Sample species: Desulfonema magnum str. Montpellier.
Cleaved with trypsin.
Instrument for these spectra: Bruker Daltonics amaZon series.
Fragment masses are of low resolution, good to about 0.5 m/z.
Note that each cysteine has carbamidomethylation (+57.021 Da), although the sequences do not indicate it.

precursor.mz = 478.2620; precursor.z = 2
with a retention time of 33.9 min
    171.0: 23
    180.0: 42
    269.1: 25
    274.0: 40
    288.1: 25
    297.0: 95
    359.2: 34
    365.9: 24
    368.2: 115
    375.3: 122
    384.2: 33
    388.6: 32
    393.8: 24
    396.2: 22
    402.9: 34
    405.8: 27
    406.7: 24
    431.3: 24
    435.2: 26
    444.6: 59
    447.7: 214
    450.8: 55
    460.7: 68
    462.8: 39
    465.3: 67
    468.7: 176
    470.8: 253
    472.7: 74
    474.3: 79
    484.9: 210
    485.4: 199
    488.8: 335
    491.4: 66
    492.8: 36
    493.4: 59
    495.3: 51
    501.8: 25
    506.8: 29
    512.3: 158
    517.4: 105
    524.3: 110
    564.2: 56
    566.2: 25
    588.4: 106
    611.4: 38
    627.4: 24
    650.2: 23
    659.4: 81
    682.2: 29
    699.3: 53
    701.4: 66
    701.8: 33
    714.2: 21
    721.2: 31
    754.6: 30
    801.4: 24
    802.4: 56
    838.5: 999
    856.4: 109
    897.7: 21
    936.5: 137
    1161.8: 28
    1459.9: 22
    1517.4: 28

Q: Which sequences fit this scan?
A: GPAAANVTRV
Posterior probability: 0.99

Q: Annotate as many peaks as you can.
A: 375.3 -> y3 | 474.3 -> y4 | 588.4 -> y5 | 659.4 -> y6 | 365.9 -> y7++ | 801.4 -> y8 | 297.0 -> b4 | 368.2 -> b5 | 838.5 -> b9 | 465.3 -> b6-NH3 | 564.2 -> b7-NH3 | 269.1 -> a4

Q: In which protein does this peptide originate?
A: Major cold shock protein (cspA4, A0A975GVI8), residues 57 to 66.

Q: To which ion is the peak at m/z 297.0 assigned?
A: It is b4 at m/z 297.0: the first 4 residues (GPAA), charge 1+.

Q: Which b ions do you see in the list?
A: b4, b5 and b9.